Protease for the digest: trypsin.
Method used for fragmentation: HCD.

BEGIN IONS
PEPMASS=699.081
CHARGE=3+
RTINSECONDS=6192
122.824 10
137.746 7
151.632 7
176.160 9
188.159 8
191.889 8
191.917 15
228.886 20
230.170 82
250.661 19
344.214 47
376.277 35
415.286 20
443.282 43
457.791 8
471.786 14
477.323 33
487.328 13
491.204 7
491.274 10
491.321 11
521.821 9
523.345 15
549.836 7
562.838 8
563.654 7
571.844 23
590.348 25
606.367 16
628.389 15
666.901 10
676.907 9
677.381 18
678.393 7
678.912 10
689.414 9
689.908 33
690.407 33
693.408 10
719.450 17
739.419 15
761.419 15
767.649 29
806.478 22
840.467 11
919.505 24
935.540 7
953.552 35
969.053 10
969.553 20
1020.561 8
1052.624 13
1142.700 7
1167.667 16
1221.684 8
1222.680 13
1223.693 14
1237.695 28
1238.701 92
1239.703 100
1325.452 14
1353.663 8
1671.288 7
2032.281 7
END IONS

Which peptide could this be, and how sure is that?
1) (tmt)-K(tmt)PEEVTLTTN(deam)FK(tmt) (95%)

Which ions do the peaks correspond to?
230.170 (cleaved tag), 376.277 (y(1)), 471.786 (b(4)++), 523.345 (y(2)), 562.838 (b(6)-H2O++), 571.844 (b(6)++), 628.389 (b(7)++), 678.912 (b(8)++), 693.408 (prec-NH3+++), 739.419 (y(4)), 840.467 (y(5)), 935.540 (y(6)-H2O), 953.552 (y(6))

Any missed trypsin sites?
None present.